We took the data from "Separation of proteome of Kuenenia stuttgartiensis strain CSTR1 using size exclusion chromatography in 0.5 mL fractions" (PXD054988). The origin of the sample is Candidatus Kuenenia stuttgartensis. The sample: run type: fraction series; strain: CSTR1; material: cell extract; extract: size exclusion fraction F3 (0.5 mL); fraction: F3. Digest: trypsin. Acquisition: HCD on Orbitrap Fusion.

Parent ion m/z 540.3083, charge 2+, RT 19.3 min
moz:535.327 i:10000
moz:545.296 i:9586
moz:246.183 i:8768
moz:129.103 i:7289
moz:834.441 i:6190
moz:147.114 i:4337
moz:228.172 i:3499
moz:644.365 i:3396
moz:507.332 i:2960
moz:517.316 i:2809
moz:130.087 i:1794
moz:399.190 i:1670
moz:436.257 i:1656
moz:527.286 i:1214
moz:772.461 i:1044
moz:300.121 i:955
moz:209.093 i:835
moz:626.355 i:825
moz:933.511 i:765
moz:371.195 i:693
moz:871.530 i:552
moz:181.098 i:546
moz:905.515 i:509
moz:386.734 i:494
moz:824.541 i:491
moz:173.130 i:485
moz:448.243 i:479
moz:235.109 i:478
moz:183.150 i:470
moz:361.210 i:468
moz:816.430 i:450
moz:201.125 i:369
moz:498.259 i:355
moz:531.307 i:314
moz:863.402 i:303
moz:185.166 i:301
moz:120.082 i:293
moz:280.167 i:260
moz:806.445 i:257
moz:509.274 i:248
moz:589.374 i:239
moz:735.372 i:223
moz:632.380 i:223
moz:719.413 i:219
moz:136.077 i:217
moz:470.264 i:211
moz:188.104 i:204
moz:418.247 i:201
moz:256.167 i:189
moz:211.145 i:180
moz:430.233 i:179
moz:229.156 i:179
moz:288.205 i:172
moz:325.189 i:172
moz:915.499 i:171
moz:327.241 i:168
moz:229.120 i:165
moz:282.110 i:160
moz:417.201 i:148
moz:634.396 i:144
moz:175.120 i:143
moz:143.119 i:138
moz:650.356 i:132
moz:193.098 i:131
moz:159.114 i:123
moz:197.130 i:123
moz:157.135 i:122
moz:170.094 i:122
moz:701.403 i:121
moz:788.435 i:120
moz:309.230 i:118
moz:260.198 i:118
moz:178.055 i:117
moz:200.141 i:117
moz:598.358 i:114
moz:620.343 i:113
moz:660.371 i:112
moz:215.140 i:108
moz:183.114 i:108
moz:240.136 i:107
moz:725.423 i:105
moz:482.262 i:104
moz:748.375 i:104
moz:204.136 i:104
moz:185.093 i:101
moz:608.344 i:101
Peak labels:
y1 +K	147.114
y2 +V	246.183
y3 +D	361.210
y4 +S	448.243
y5 +P	545.296
y6 +V	644.365
y7 +K	772.461
y7²⁺	386.734
y8 +V	871.530
b2 +[Gln->pyro-Glu]-QP	209.093
b4 +VK	436.257
b5 +V	535.327
b6 +P	632.380
b7 +S	719.413
b8 +D	834.441
b9 +V	933.511
y1-H2O	129.103
y1-NH3	130.087
y2-H2O	228.172
y2-NH3	229.156
y4-H2O	430.233
y5-H2O	527.286
y6-H2O	626.355
b4-H2O	418.247
b5-H2O	517.316
b7-H2O	701.403
b8-H2O	816.430
b9-H2O	915.499
a2	181.098
a3	280.167
a5	507.332
a8	806.445
a9	905.515
p-H2O²⁺	531.307
internal-PS	185.093
internal-PV	197.130
internal-PSD-H2O	282.110
internal-PSD	300.121
internal-VKV	327.241
internal-VPSD	399.190
Call: [Gln->pyro-Glu]-QPVKVPSDVK
P(correct): 0.99
Competing matches: none
PTMs: cyclisation to pyroglutamate on the N-terminus; Calculated monoisotopic mass: 1078.6023 Da; Mass error: -0.2 ppm; Bond coverage: 8 of 9; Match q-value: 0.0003; Species: Kuenenia stuttgartiensis; Precursor neutral mass: 1078.602 Da